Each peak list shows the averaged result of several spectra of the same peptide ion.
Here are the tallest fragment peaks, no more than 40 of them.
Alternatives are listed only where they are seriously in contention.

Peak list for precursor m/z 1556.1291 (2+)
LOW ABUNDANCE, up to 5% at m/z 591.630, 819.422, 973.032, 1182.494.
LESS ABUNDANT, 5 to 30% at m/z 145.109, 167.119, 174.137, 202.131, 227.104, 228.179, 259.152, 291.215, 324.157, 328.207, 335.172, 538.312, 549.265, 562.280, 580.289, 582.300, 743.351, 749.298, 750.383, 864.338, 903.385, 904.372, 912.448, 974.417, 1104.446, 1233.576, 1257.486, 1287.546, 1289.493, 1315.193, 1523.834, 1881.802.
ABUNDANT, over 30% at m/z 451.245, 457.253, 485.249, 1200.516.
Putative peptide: (+144.10)-GGPEPPAS(+79.97)SEM(+15.99)DDNSLSPEAC(+57.02)YEC(+57.02)K(+144.10)
ID confidence: 0.50
Other candidates: (+144.10)-GGPEPPASS(+79.97)EM(+15.99)DDNSLSPEAC(+57.02)YEC(+57.02)K(+144.10) 0.30; (+144.10)-GGPEPPASSEM(+15.99)DDNS(+79.97)LSPEAC(+57.02)YEC(+57.02)K(+144.10) 0.15
Same sequence; the site is what is uncertain.
From protein: Fibrillin-1 (Fbn1, Q61554)
Matched peaks for the leading candidate: b4+ = 485.25, y2+ = 451.25, a4+ = 457.25, y8+ = 1200.52, b2+ = 259.15, y1+ = 291.22, b5+ = 582.30, y3+ = 580.29, y4+ = 743.35, y6+ = 974.42, y5+ = 903.39, y9+ = 1287.55, b1+ = 202.13, internal PE = 227.10, y3-H2O+ = 562.28, internal PEP = 324.16, a3+ = 328.21, cleaved tag = 145.11, a1+ = 174.14

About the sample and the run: In terms of species, the sample is from Mus musculus. Note that fragmentation was by HCD.